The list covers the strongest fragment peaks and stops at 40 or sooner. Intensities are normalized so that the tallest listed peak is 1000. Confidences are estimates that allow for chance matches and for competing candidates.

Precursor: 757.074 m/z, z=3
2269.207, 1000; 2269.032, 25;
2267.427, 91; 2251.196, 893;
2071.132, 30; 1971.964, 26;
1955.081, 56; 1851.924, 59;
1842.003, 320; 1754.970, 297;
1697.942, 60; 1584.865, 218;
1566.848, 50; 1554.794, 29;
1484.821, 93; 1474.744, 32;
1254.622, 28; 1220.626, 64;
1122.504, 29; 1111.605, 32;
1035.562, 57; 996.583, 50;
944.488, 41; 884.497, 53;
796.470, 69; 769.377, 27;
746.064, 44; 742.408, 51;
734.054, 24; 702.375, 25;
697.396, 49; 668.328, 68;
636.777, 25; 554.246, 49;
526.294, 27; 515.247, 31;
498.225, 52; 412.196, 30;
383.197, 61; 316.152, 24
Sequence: QADLSGITGTK[hydroxyisobutyryl]DLSVSQVVHK, 85%
Modifications: hydroxyisobutyrylation on K11
Monoisotopic mass: 2268.1961 Da
Cleavages seen: 11 of 20
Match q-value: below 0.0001
Organism: Mus musculus
Measured neutral mass: 2268.200 Da
Residues whose order the peaks leave open: Q1-A2, G9-K11, L13-S14, S16-K21
Peak annotations:
697.396: y6
796.470: y7 +V
996.583: y9 +LS
1111.605: y10 +D
742.408: y13^2 +GTK[hydroxyisobutyryl]
1584.865: y14 +T
1697.942: y15 +I
1754.970: y16 +G
1842.003: y17 +S
1955.081: y18 +L
1035.562: y19^2 +D
515.247: b5
1566.848: y14-H2O
498.225: b5-NH3
668.328: b7-NH3
769.377: b8-NH3
1554.794: b15-H2O
2269.207: p
316.152: int DLS

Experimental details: Species: Mus musculus. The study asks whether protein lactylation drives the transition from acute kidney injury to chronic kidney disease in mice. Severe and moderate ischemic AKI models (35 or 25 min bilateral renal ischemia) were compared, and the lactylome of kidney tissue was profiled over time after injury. Sample conditions: material: kidney. The protein sample was treated with trypsin for digestion. The spectra were recorded on timsTOF Pro. Processing: isotope clusters collapsed and converted to charge 1; other peaks left as measured.